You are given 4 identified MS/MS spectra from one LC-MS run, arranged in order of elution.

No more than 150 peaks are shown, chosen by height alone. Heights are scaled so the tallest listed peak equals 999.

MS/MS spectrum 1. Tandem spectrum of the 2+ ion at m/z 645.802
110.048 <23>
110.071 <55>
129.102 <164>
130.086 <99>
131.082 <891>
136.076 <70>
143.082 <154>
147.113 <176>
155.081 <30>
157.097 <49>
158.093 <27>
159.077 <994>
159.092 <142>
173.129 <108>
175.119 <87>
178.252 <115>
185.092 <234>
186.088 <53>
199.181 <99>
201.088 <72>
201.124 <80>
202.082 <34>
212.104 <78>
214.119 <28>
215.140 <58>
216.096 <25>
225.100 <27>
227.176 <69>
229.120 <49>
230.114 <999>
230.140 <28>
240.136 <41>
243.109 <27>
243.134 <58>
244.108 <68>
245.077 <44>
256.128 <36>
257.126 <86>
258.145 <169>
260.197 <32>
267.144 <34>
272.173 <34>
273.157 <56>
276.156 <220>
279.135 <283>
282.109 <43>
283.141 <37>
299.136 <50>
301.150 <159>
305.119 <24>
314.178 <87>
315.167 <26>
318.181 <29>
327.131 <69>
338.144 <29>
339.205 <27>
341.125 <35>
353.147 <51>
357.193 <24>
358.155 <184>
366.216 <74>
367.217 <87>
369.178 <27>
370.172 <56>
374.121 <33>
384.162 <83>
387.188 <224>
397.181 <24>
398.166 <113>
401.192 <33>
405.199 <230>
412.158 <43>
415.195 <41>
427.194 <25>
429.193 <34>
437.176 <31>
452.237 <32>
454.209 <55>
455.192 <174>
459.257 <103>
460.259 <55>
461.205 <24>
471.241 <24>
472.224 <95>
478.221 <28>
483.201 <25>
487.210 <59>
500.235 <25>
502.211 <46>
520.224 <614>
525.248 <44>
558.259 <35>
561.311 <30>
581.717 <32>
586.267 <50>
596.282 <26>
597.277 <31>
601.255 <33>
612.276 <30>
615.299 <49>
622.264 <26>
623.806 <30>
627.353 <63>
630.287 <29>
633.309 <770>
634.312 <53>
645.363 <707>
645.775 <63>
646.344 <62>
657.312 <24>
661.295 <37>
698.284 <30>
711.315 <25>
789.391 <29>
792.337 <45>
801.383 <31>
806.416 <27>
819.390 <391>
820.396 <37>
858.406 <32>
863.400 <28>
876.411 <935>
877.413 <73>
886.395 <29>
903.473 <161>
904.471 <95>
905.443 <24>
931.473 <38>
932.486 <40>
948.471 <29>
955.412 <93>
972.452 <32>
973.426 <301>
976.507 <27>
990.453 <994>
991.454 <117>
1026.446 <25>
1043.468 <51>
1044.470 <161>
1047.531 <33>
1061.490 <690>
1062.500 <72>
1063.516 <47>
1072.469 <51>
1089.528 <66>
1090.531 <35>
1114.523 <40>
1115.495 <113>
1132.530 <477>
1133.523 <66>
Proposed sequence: SAAANGWLDEEK, probability 99%
Mods: none; Matched intensity: 69%; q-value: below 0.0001; Organism: Moorella thermoacetica
Peak annotations: 129.102 -> y1-H2O+; 130.086 -> y1-NH3+; 131.082 -> a2+; 143.082 -> int(AA); 147.113 -> y1+; 158.093 -> int(AN-CO); 159.077 -> b2+; 159.092 -> immonium W; 186.088 -> int(AN); 201.124 -> int(LD-CO); 212.104 -> b3-H2O+; 214.119 -> int(AAA); 229.120 -> int(LD); 230.114 -> b3+; 243.109 -> int(ANG); 244.108 -> int(GW); 245.077 -> int(DE); 257.126 -> int(AAN); 258.145 -> y2-H2O+; 273.157 -> a4+; 276.156 -> y2+; 283.141 -> b4-H2O+; 301.150 -> b4+; 357.193 -> int(GWL); 358.155 -> int(NGW); 374.121 -> int(DEE); 387.188 -> y3-H2O+; 397.181 -> b5-H2O+; 398.166 -> b5-NH3+; 401.192 -> y6-H2O++; 405.199 -> y3+; 415.195 -> b5+; 454.209 -> b6-H2O+; 455.192 -> b6-NH3+; 502.211 -> y4-H2O+; 520.224 -> y4+; 558.259 -> y10-NH3++; 615.299 -> y5-H2O+; 633.309 -> y5+; 634.312 -> y5+ isotope; 801.383 -> y6-H2O+; 819.390 -> y6+; 820.396 -> y6+ isotope; 858.406 -> y7-H2O+; 876.411 -> y7+; 877.413 -> y7+ isotope; 972.452 -> y8-H2O+; 973.426 -> y8-NH3+; 990.453 -> y8+; 991.454 -> y8+ isotope; 1044.470 -> y9-NH3+; 1061.490 -> y9+; 1062.500 -> y9+ isotope; 1114.523 -> y10-H2O+; 1115.495 -> y10-NH3+; 1132.530 -> y10+

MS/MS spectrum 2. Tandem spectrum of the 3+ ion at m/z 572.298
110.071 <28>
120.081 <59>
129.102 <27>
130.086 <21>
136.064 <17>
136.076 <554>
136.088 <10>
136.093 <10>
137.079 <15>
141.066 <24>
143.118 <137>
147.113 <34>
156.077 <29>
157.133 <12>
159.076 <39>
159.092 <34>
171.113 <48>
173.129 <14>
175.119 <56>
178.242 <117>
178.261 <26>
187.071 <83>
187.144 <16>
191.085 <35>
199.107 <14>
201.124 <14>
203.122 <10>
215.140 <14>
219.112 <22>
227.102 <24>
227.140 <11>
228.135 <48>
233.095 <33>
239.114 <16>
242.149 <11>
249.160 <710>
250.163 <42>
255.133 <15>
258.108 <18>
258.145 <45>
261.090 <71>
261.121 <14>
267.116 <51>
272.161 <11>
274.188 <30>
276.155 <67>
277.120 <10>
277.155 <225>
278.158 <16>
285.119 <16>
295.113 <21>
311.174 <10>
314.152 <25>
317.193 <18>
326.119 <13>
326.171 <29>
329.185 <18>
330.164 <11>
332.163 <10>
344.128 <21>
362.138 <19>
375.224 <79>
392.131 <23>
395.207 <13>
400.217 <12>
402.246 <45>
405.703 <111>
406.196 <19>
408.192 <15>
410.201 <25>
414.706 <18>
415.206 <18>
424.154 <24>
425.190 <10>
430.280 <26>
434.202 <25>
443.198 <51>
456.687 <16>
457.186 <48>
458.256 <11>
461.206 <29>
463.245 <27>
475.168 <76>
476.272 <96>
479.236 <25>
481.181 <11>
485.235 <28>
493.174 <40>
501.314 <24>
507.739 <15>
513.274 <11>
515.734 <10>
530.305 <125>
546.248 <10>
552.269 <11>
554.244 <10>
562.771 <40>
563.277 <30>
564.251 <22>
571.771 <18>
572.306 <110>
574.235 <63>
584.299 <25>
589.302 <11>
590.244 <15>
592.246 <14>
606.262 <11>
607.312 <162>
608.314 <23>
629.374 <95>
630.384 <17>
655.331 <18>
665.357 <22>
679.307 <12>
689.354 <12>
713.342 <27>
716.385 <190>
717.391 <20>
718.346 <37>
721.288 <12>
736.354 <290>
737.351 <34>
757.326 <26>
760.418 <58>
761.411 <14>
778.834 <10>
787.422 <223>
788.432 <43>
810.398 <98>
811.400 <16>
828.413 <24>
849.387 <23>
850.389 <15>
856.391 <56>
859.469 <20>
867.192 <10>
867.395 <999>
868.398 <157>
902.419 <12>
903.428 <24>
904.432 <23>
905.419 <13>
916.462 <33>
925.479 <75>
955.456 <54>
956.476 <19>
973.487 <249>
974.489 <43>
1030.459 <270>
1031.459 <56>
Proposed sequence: YLGGHNDVVMGAAIAAR, probability 90%
Mods: none; Matched intensity: 25%; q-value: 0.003
Peak annotations: 110.071 -> immonium H; 136.076 -> immonium Y; 137.079 -> immonium Y isotope; 175.119 -> y1+; 228.135 -> int(LGG); 249.160 -> a2+; 250.163 -> a2+ isotope; 277.155 -> b2+; 278.158 -> b2+ isotope; 317.193 -> y3+; 424.154 -> int(GHND); 430.280 -> y4+; 501.314 -> y5+; 629.374 -> y7+; 757.326 -> b7+; 760.418 -> y8+; 856.391 -> b8+; 955.456 -> b9+
Probable co-eluting peptide: LYMEMTVEK, 2+, precursor 572.27. Ions: 147.113 -> y1+; 276.155 -> y2+; 375.224 -> y3+; 408.192 -> b3+; 476.272 -> y4+; 607.312 -> y5+; 736.354 -> y6+; 867.395 -> y7+; 868.398 -> b7+; 1030.459 -> y8+

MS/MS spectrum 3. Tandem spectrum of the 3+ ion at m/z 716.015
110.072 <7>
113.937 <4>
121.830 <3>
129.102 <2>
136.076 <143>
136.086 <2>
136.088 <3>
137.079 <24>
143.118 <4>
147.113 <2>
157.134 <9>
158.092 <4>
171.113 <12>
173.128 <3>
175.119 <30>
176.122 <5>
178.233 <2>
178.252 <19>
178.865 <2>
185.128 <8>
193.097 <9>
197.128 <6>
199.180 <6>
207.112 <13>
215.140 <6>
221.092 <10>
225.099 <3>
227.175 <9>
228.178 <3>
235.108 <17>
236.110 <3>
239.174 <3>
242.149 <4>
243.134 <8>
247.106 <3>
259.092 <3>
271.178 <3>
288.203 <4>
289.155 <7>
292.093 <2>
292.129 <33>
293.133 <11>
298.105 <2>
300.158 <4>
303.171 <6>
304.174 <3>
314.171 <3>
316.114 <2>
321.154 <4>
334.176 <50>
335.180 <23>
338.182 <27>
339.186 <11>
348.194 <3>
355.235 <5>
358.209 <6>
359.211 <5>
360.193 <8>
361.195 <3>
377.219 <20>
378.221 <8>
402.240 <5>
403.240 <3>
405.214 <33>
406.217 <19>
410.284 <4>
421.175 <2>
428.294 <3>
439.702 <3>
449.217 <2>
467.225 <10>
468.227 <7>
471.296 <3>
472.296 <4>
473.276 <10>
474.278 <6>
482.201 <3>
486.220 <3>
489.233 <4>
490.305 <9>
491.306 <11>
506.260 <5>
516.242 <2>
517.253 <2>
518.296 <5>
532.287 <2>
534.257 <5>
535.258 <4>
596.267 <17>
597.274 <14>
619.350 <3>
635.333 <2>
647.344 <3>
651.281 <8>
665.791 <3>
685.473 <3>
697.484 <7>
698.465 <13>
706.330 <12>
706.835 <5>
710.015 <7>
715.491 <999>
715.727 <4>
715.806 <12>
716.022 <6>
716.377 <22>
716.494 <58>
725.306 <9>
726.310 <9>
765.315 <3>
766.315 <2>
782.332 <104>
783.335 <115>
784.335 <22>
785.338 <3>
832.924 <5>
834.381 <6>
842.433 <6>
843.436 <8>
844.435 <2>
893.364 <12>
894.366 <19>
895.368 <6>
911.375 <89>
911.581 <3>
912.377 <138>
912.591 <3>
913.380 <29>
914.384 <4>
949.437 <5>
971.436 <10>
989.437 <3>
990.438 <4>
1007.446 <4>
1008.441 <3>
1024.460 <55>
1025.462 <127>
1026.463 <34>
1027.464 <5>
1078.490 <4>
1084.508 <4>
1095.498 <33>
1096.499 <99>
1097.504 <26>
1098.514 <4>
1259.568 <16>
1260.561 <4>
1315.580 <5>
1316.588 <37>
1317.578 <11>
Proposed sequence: HSQEPVEAALLHC[+57.0215]QEELR, probability 90%
Mods: carbamidomethylation on C13; Matched intensity: 3%; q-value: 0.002
Peak annotations: 110.072 -> immonium H; 158.092 -> y1-NH3+; 175.119 -> y1+; 176.122 -> y1+ isotope; 225.099 -> b2+; 271.178 -> y2-NH3+; 288.203 -> y2+; 439.702 -> b8++; 482.201 -> b4+; 486.220 -> y7++; 534.257 -> y8-NH3++; 710.015 -> precursor-H2O+++; 832.924 -> y14++; 834.381 -> y6+; 949.437 -> b9+; 971.436 -> y7+; 1084.508 -> y8+
Probable co-eluting peptide: LGYALEGEEEYR, 2+, precursor 714.84. Ions: 171.113 -> b2+; 334.176 -> b3+; 338.182 -> y2+; 405.214 -> b4+; 467.225 -> y3+; 518.296 -> b5+; 596.267 -> y4+; 647.344 -> b6+; 725.306 -> y5+; 782.332 -> y6+; 911.375 -> y7+; 1024.460 -> y8+; 1095.498 -> y9+; 1315.580 -> y11+

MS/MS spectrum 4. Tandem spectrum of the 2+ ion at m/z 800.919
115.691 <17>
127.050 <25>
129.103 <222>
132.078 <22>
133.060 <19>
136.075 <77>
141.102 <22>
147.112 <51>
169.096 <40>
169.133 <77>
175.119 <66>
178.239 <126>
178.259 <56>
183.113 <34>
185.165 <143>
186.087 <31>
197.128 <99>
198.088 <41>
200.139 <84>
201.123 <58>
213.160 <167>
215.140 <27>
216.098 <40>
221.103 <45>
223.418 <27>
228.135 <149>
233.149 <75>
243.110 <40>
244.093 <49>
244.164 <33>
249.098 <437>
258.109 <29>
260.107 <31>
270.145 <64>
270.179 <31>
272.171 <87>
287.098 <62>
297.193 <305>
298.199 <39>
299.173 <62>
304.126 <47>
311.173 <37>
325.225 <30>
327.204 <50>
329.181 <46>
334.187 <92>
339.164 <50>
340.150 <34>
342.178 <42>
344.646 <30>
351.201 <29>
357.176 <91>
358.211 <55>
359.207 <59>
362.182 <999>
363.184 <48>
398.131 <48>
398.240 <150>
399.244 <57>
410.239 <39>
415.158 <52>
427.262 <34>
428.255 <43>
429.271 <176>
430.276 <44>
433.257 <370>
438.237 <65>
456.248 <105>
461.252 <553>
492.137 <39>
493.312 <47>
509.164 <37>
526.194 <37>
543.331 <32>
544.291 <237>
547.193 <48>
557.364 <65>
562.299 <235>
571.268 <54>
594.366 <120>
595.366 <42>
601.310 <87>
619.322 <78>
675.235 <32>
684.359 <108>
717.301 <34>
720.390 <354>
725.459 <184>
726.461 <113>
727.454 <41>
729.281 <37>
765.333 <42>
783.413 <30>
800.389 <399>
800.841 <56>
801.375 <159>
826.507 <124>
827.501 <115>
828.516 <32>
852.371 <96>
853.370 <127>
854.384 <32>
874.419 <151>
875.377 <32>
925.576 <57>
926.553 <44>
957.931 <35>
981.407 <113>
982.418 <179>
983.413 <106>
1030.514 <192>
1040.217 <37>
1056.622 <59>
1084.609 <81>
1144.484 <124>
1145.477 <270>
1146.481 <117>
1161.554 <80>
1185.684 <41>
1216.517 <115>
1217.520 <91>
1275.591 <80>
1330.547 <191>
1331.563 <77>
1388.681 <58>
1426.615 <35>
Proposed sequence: IVINMGVSEATQNPK, probability 90%
Mods: none; Matched intensity: 10%; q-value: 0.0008
Peak annotations: 129.103 -> y1-H2O+; 147.112 -> y1+; 185.165 -> a2+; 213.160 -> b2+; 244.164 -> y2+; 358.211 -> y3+; 874.419 -> y8+; 1030.514 -> y10+; 1161.554 -> y11+; 1275.591 -> y12+; 1388.681 -> y13+

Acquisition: organism=Moorella thermoacetica ATCC 39073. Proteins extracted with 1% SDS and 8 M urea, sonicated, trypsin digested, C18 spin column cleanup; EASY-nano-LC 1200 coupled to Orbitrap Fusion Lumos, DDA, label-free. Sample details: strain: ATCC 39073. For digestion, trypsin was used. Mass spectrometer: Orbitrap Fusion Lumos. Fragmentation method: HCD.